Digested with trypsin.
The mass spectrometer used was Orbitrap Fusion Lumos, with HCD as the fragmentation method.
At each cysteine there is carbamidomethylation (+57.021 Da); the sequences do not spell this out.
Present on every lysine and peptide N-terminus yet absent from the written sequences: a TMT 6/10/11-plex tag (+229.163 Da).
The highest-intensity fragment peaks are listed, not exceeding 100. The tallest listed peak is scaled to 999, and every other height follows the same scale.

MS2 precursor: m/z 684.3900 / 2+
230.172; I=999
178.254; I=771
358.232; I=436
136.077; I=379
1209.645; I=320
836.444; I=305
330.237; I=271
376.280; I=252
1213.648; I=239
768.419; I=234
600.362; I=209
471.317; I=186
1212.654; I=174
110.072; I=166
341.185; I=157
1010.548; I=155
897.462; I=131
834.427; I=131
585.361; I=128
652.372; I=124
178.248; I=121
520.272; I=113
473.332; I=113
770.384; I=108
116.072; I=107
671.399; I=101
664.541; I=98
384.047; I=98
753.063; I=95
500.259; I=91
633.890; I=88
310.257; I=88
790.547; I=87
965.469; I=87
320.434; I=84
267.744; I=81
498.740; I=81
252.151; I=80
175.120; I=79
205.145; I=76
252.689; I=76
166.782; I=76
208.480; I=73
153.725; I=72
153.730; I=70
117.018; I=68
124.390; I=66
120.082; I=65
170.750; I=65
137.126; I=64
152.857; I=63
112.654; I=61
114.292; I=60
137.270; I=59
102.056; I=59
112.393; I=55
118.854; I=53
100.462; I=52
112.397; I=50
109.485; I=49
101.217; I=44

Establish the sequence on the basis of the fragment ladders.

Neutral precursor mass: 1366.765 Da, from m/z 684.3900 at charge 2+.

y series read C-terminus first; origin at water plus a proton (19.018):
y1 376.280: +357.262 = K(+229.16)
y ion 768.419: +392.139 = a gap, not read here
y ion 897.462: +129.043 = E
y ion 1010.548: +113.086 = L/I
Gap between the last y ion and the whole peptide (MH+): 357.22 = Q with the terminal +229.16

b ions in order from the N-terminus, measured from a proton (1.007):
b1 358.232: +357.225 = Q with the terminal +229.16
b2 471.317: +113.085 = L/I
b3 600.362: +129.045 = E
b4 671.399: +71.037 = A
b5 834.427: +163.028 = M(+31.99)
What remains between the final b ion and the whole peptide (MH+, less water)? 515.34 = a gap, not read here

The complement of y 376.280 lies 158.07 from b 834.427: maybe A + S, or G + T; order not shown

What the steps support is QLEAM(diox)(158.07 Da)K; they leave the rest open. Read L as L or I.

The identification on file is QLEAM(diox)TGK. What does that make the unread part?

158.07 = TG (calculated 158.069)
Total: 1366.753 Da calculated, 1366.765 Da from the precursor.

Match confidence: 90%
Explained peaks: 102.056 = immonium E; 230.172 = cleaved tag; 330.237 = a1; 358.232 = b1; 376.280 = y1; 471.317 = b2; 600.362 = b3; 671.399 = b4; 768.419 = y5; 834.427 = b5; 897.462 = y6; 1010.548 = y7